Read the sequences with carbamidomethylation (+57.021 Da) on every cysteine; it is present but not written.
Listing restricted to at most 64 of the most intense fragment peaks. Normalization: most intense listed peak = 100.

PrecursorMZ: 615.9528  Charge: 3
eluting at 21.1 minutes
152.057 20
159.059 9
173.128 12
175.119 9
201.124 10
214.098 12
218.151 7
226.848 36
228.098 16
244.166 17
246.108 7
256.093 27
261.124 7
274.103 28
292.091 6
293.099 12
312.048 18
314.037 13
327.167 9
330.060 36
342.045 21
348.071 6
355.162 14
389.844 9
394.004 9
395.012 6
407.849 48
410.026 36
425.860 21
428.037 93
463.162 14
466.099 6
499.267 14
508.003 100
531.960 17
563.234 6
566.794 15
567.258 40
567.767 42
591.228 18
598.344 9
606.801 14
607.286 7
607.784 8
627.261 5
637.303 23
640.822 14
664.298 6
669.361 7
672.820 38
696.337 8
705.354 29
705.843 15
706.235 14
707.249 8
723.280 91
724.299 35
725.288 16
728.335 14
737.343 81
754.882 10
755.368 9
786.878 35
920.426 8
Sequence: DGTVEAGRDEM[Oxidation]AVGSHAK
Conf.: 0.90
Modified residues: oxidation on M11
Formula: C73H120N24O30S
Monoisotopic mass: 1844.8323 Da
Precursor mass error: +2.3 ppm
Cleavages seen: 6 of 17
Peaks accounted for: 201.124 y2-NH3 | 218.151 y2 | 246.108 a3 | 256.093 b3-H2O | 274.103 b3 | 355.162 b4-H2O | 499.267 y5 | 637.303 y12^2 | 640.822 y13-CH4SO^2 | 672.820 y13^2 | 728.335 y14-H2O^2 | 737.343 y14^2 | 754.882 y15-CH4SO^2 | 786.878 y15^2

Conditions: Species: Escherichia coli. Experimental condition: material: cells. The proteins had been digested by trypsin. The fragmentation method was HCD.